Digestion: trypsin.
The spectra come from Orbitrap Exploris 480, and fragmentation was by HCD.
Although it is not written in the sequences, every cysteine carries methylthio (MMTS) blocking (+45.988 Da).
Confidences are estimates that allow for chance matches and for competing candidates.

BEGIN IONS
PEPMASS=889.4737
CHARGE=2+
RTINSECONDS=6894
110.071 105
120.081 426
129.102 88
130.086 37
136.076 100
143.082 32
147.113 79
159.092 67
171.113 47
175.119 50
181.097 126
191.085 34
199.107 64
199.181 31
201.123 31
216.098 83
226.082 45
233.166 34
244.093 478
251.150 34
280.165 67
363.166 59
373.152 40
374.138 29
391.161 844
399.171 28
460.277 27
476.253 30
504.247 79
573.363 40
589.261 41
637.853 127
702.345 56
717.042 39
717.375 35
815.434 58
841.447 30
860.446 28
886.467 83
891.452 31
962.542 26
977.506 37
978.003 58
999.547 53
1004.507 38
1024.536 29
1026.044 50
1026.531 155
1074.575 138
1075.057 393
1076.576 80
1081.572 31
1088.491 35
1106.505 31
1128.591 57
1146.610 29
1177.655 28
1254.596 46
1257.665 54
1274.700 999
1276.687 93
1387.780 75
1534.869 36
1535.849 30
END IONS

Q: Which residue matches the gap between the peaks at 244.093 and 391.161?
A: Gap 147.068: phenylalanine (F), residue mass 147.068.

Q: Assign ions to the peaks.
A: 1274.700 [y11]; 391.161 [b3]; 244.093 [b2]; 120.081 [immonium F]; 637.853 [y11^2+]; 181.097 [int PT-H2O]; 129.102 [y1-H2O]; 216.098 [a2]; 504.247 [b4]; 147.113 [y1]; 1387.780 [y12]; 199.107 [int PT]; 363.166 [a3]; 702.345 [b6]; 1257.665 [y11-NH3]; 171.113 [int PT-CO]; 226.082 [b2-H2O]; 589.261 [int PTNFE]; 373.152 [b3-H2O]; 573.363 [y5]; 130.086 [y1-NH3]; 476.253 [a4]; 374.138 [b3-NH3]; 1177.655 [y10]; 460.277 [y4]

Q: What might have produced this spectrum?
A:
- NEFIPTNFEILALEK - 0.99

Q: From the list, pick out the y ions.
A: y1, y4, y5, y10, y11 and y12.